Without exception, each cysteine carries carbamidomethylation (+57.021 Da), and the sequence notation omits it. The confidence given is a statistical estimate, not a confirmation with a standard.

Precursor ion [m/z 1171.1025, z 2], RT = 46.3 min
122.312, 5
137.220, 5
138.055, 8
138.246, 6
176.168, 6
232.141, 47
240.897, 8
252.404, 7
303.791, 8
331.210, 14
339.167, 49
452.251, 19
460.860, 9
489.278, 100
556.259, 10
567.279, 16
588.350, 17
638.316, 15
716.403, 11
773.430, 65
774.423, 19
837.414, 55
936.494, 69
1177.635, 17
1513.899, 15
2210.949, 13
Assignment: [-17.0265]-QVQLDAQAAQQLQYGGAVGTVGR
ID confidence: almost certain
Competing matches: none close
PTMs: cyclisation to pyroglutamate on the N-terminus
Elemental formula: C100H161N31O34
Precursor mass error: +3.5 ppm
Protein match: Toll-interacting protein (TOLLIP, Q9H0E2)
Residues: 32-54
Protein's organism: Homo sapiens
Fragment ions: 232.141 y2, 331.210 y3, 489.278 y5, 588.350 y6, 716.403 y8, 773.430 y9, 936.494 y10, 1177.635 y12, 339.167 b3, 452.251 b4, 567.279 b5, 638.316 b6, 837.414 b8

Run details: The sample was sourced from Homo sapiens. Enzymatic digestion was performed using trypsin. The experiment used HCD for fragmentation.